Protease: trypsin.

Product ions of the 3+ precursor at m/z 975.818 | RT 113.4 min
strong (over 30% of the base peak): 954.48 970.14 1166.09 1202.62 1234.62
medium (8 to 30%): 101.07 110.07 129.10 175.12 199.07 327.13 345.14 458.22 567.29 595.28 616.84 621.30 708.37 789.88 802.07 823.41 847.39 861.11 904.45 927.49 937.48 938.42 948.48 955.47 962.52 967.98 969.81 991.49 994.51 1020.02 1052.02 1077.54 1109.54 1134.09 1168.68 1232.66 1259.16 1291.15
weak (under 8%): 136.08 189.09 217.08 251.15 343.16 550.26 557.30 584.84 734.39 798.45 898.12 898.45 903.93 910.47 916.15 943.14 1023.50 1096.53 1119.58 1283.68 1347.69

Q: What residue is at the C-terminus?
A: Arginine, i.e. R.

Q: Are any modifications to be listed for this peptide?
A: Modified: yes (oxidation on M22).

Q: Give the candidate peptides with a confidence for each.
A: DTQLHLDDALRGQDDLKEQLAM(+15.99)VER
Assignment confidence: 0.99

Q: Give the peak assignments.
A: imm Q 101.07, imm H 110.07, y1+ 175.12, a2+ 189.09, b2-H2O+ 199.07, b2+ 217.08, int. LH 251.15, b3-H2O+ 327.13, b3+ 345.14, b4+ 458.22, y4+ 550.26, y5-CH4SO+ 557.30, a5+ 567.29, y10-CH4SO++ 584.84, b5+ 595.28, y10++ 616.84, y5+ 621.30, b6+ 708.37, y6+ 734.39, b14++ 789.88, y7-CH4SO+ 798.45, b15++ 847.39, y22+++ 861.11, b16++ 903.93, y8-CH4SO+ 927.49, y24+++ 937.48, b8+ 938.42, prec-CH4SO+++ 954.48, y17-CH4SO++ 962.52, b17++ 967.98, prec-H2O+++ 969.81, prec-NH3+++ 970.14, y8+ 991.49, y17++ 994.51, y18-CH4SO++ 1020.02, b18-H2O++ 1023.50, y18++ 1052.02, y19-CH4SO++ 1077.54, b19++ 1096.53, y19++ 1109.54, y9+ 1119.58, y20-CH4SO++ 1134.09, y20++ 1166.09, y21-CH4SO++ 1202.62, y10+ 1232.66, y21++ 1234.62, y22-CH4SO++ 1259.16, y22++ 1291.15, y11+ 1347.69